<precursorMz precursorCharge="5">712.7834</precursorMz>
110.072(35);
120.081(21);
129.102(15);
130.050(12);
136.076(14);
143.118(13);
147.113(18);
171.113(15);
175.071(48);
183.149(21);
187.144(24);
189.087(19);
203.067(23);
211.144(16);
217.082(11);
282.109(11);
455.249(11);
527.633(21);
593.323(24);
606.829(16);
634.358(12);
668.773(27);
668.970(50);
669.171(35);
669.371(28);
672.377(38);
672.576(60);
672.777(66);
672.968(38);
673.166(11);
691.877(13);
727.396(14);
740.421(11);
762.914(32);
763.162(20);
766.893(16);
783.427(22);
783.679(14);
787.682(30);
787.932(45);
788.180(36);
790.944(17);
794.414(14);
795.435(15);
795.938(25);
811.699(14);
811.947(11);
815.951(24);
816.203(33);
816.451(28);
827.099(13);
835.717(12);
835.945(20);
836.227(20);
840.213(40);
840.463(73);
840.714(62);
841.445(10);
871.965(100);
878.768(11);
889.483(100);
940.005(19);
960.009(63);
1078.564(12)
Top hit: N[Deamidated]SPLVSRLTLYDIAHTPGVAADLSHIETRANVK
Confidence: high, 85%
Molecular formula: C156H255N45O50 | Error: +0.3 ppm | Bonds covered: 8 of 32 | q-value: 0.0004
Assignments: y1 = 147.113 | y11^2 = 634.358 | y12^2 = 691.877 | y13^2 = 727.396 | y14^2 = 762.914 | y17^2 = 889.483 | y17^3 = 593.323 | y18^2 = 940.005 | y31^5 = 672.377 | b2 = 203.067 | b15^2 = 841.445 | y1-H2O = 129.102 | b3-H2O = 282.109 | b18-H2O^2 = 960.009 | a2 = 175.071 | immonium H = 110.072 | immonium Y = 136.076 | y31^5+i = 672.576 | y31^5+2i = 672.777

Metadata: Sample origin: Mus musculus. Conditions of this sample: strain: C57BL/10J; extract: SDS lysate, MED FASP LysC and trypsin digest. The digest was prepared with trypsin. The spectra come from Q Exactive HF, and fragmentation was by HCD.